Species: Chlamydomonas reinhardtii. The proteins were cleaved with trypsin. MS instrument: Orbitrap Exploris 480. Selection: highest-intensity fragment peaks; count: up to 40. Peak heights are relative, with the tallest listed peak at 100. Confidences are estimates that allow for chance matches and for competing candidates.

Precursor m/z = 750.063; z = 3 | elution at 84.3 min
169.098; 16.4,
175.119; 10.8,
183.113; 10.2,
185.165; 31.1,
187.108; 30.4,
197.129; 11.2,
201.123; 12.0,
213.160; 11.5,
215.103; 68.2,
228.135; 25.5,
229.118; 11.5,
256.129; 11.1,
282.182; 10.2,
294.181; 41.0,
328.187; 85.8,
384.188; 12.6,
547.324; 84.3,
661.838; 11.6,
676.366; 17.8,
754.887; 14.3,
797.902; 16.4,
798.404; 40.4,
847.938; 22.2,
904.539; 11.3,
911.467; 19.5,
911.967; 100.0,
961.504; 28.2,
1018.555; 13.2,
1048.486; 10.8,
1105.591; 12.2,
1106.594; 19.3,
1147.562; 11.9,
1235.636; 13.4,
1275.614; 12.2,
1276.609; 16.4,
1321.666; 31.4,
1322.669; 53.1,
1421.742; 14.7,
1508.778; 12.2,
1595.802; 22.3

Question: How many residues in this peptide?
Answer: 22 residues long.

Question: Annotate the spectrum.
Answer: 185.165 -> int LV-CO, 187.108 -> a2, 197.129 -> y3++, 201.123 -> int DL-CO, 213.160 -> int LV, 215.103 -> b2, 228.135 -> int VGA, 229.118 -> int DL, 294.181 -> y2, 328.187 -> b3, 547.324 -> y5, 676.366 -> y6, 797.902 -> y15++, 911.467 -> y18++, 1018.555 -> y9, 1105.591 -> y10, 1321.666 -> y12

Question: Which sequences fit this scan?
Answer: VDLVGAVSSVSESDKVEPGVFK (confidence 99%)

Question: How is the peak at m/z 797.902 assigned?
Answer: Ion y15++ is the peak at m/z 797.902: the last 15 residues (SSVSESDKVEPGVFK), charge 2+.

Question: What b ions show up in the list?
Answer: b2 and b3.